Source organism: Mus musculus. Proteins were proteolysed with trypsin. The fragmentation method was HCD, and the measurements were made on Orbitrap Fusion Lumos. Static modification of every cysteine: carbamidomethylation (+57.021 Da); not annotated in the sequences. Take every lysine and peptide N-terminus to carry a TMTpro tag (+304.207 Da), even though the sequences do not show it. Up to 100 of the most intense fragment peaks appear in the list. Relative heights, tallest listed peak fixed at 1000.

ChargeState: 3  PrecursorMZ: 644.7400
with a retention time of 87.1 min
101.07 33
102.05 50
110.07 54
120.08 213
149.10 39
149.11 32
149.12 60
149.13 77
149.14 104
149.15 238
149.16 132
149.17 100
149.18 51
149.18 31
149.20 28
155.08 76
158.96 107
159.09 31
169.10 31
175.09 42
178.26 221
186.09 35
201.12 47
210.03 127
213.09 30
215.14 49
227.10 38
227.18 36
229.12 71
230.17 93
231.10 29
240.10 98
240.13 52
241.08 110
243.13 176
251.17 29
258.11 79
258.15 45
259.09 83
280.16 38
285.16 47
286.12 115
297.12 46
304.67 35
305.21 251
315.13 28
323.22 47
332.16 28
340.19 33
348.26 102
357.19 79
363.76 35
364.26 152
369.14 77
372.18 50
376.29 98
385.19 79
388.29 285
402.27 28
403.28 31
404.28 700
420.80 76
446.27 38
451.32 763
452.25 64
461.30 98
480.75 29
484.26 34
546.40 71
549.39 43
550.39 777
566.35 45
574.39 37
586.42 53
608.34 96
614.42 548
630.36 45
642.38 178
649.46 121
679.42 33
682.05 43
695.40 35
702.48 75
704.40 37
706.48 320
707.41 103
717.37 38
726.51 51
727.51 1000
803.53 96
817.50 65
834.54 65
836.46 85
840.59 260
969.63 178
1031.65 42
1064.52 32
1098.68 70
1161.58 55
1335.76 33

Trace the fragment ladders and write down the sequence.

The precursor appears at m/z 644.7400 with charge 3+; its neutral mass is 1931.198 Da.

y ions in order from the C-terminus, measured from water plus a proton (19.018):
y1 451.32: +432.30 = K(+304.21)
y2 550.39: +99.07 = V
y3 649.46: +99.07 = V
y4 706.48: +57.02 = G
y5 834.54: +128.06 = Q
Step from the final y ion to the whole peptide (MH+): 1097.67 = a gap, left open

b fragments, read from the N-terminus, starting with one proton (1.007):
b1 404.28: +403.27 = V with the terminal +304.21
b3 614.42: +210.14 = tentatively L/I + P, order unknown
b4 727.51: +113.09 = L/I
b5 840.59: +113.08 = L/I
b6 969.63: +129.04 = E
b7 1098.68: +129.05 = E

These singly charged ions give only part of the sequence: V{210.14}LLEEQGVVK. Mass does not tell L from I, so L stands for either.

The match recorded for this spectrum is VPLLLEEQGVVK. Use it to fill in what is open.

PL accounts for the 210.14 gap (calc. 210.137).
Whole peptide: calculated 1931.195 Da, measured 1931.198.

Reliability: high, 99%
Matched peaks:
b_4: 727.51
y_2: 550.39
y_1: 451.32
b_1: 404.28
b_3: 614.42
y_4: 706.48
b_5: 840.59
tag ion: 305.21
b_6: 969.63
internal-LE: 243.13
y_3: 649.46
internal-EE-18: 241.08
a_1: 376.29
internal-EQ-18: 240.10
internal-EE: 259.09
internal-EQ: 258.11
b_7: 1098.68
y_5: 834.54
y_5-17: 817.50
a_3: 586.42
Imm-E: 102.05
internal-LEE: 372.18
internal-LE-28: 215.14
internal-QGV: 285.16
internal-EQG-18: 297.12
internal-LL: 227.18
internal-PLLLEE: 695.40
internal-QG: 186.09
Imm-Q: 101.07
internal-EE-28: 231.10
internal-EQG: 315.13